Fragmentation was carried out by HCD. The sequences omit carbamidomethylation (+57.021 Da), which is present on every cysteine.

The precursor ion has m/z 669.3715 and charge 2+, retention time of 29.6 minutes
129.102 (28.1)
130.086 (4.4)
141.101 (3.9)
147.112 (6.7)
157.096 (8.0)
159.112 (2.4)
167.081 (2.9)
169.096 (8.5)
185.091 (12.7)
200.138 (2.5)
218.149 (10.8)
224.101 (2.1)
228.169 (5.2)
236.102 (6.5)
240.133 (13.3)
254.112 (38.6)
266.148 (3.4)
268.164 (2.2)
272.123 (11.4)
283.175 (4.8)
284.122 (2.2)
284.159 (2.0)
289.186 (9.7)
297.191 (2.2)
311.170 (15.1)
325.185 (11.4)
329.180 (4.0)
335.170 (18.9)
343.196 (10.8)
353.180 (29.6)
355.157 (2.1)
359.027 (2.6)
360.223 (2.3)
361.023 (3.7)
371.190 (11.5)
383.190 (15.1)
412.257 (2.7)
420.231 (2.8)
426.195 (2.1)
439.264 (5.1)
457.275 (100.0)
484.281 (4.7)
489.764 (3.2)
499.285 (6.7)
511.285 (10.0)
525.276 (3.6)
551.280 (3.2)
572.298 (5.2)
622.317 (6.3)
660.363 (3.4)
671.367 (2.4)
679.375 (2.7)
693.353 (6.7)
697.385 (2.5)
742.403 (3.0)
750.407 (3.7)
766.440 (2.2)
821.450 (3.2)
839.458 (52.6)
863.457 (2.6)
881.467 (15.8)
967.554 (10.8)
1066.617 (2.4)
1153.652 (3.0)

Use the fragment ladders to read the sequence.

Precursor m/z 669.3715, charge 2+, neutral mass 1336.728 Da.

Series: y; read from: C-terminus; start: water plus a proton (19.018):
y1 147.112: +128.094 = K
y2 218.149: +71.037 = A
y3 289.186: +71.037 = A
y4 360.223: +71.037 = A
y5 457.275: +97.052 = P
y6 572.298: +115.023 = D
y7 671.367: +99.069 = V
y8 742.403: +71.036 = A
y9 839.458: +97.055 = P
y10 967.554: +128.096 = K
y11 1066.617: +99.063 = V
y12 1153.652: +87.035 = S
Remainder from the last y ion to MH+: 184.08 = a gap (could be P + S, in either order)

Series: b; read from: N-terminus; start: a proton (1.007):
b2 185.091: +184.084 = a gap (could be P + S, in either order)
b3 272.123: +87.032 = S
b4 371.190: +99.067 = V
b5 499.285: +128.095 = K
b? 766.440: +267.155 = a stretch of undetermined residues
b? 881.467: +115.027 = D

These singly charged ions give only part of the sequence: [184.084 Da]SVKPAVDPAAAK.

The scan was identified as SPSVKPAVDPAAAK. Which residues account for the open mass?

- SP: calculated 184.085, observed 184.084
Whole peptide: calculated 1336.735 Da, measured 1336.728.

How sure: confident, 99%
Assignments: y5 at 457.275, y9 at 839.458, b3-H2O at 254.112, b4-H2O at 353.180, y1-H2O at 129.102, b9 at 881.467, PAAA internal at 311.170, PAVD internal at 383.190, PAA internal at 240.133, b2 at 185.091, b4 at 371.190, b3 at 272.123, b7-H2O++ at 325.185, y2 at 218.149, y4-NH3 at 343.196, y10 at 967.554, y3 at 289.186, PA internal at 169.096, a2 at 157.096, b5 at 499.285, y1 at 147.112, VK internal at 228.169, y6 at 572.298, y10++ at 484.281, y1-NH3 at 130.086, PA-CO internal at 141.101, PSV-H2O internal at 266.148, precursor-H2O++ at 660.363, b10++ at 489.764, y9-H2O at 821.450, PAVDPA internal at 551.280, y12 at 1153.652, y8 at 742.403, b2-H2O at 167.081, y9++ at 420.231, PSVK internal at 412.257, b9-H2O at 863.457, y2-H2O at 200.138, y11 at 1066.617, y7 at 671.367, y4 at 360.223, DPA internal at 284.122, KPA internal at 297.191, PAV internal at 268.164, b8 at 766.440, DPAA internal at 355.157, PSV internal at 284.159